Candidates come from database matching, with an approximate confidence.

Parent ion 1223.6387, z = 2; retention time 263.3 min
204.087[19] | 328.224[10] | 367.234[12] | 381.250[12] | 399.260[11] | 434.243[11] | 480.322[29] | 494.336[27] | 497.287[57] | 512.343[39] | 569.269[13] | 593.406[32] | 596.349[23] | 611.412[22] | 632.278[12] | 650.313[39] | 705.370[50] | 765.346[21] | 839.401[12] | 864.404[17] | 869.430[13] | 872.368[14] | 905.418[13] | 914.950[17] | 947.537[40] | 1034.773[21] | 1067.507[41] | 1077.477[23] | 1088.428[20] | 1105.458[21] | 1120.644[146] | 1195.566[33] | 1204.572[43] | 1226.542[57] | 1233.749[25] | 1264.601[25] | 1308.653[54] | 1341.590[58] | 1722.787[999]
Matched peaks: [(705.370, "y6"), (1226.542, "y11"), (1341.590, "y12 +D"), (1722.787, "y16"), (328.224, "b3 +TII"), (512.343, "b5 +LA"), (611.412, "b6 +V"), (494.336, "b5-H2O"), (593.406, "b6-H2O"), (381.250, "AVIP internal")]
Peptide: TIILAVIPANVDMSTSDALQMSR, probability 85%
Monoisotopic mass: 2445.2607 Da; Error: +0.9 ppm; Bonds covered: 7 of 22; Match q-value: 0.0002; Source protein: Dynamin-like protein, putative (BN1205_058930, B9Q341); Position in protein: 207-229; Species: Toxoplasma gondii; Observed mass: 2445.263 Da; Residues the ladder does not order: T1-I3, L4-A5, P8-V11, M13-D17, A18-R23

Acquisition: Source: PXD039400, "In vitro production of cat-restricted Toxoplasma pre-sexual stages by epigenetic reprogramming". Species listed for the study: Homo sapiens and Toxoplasma gondii RH. The sample: strain: RH AP2XII-1 mAID / AP2XI-2 mAID; material: infected human foreskin fibroblast cells; genotype: AP2XII-1 and AP2XI-2 conditional double knockdown (auxin-inducible degron); treatment: indole-3-acetic acid (AP2 depletion); time: 48 h; medium: DMEM with 10% fetal bovine serum. The peptides result from digestion with trypsin. Measurements were performed with Q Exactive HF as the instrument.